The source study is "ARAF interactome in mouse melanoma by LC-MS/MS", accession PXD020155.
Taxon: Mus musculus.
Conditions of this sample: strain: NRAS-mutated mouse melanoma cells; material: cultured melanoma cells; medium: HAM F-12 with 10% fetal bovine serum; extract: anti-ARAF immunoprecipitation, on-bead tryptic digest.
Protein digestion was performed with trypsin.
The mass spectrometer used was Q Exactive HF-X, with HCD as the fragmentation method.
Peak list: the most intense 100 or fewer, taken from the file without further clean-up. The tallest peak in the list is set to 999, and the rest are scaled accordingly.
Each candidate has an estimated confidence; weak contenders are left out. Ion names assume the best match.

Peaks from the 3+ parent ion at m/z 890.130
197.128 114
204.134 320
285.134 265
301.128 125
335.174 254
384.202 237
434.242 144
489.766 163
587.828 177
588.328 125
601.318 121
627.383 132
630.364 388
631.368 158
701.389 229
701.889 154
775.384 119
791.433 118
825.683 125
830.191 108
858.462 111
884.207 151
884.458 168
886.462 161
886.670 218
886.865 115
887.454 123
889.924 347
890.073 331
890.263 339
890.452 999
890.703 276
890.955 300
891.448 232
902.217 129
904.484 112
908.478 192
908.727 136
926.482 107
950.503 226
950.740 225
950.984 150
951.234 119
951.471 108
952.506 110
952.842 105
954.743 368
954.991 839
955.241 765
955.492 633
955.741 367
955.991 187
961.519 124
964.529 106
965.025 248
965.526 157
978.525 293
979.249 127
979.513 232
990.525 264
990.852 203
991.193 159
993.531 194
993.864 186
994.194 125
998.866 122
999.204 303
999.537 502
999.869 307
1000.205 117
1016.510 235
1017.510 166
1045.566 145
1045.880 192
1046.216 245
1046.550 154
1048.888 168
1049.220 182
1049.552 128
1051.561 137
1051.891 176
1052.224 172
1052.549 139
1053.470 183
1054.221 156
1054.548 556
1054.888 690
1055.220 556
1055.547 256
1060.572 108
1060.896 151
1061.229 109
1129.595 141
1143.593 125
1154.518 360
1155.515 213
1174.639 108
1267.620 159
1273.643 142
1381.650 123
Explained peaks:
601.32 → y(5)
775.38 → y(7) +SS
1053.47 → y(9) +YD
1154.52 → y(10) +T
1267.62 → y(11) +I
1381.65 → y(12) +N
1016.51 → y(18)^2
285.13 → b(2) +FH
384.20 → b(3) +V
978.53 → b(8)
489.77 → b(8)^2
1174.64 → b(10) +PV
587.83 → b(10)^2
701.39 → b(12)^2 +IN
886.46 → y(16)-18^2
884.46 → parent-17^3
588.33 → b(10)^2 13C
701.89 → b(12)^2 13C
1155.52 → y(10) 13C
Interpretation: FHVPRQNVPVINITYDSSPEEVK
Certainty: near certain, 99%
Next best: none close
PTMs: none
Calculated monoisotopic mass: 2667.3657 Da
Matched intensity: 16%
Cleavages seen: 11 of 22
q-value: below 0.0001
Source protein: Epidermal growth factor receptor kinase substrate 8 (Eps8, Q08509)
Location: 708-730
Precursor neutral mass: 2667.368 Da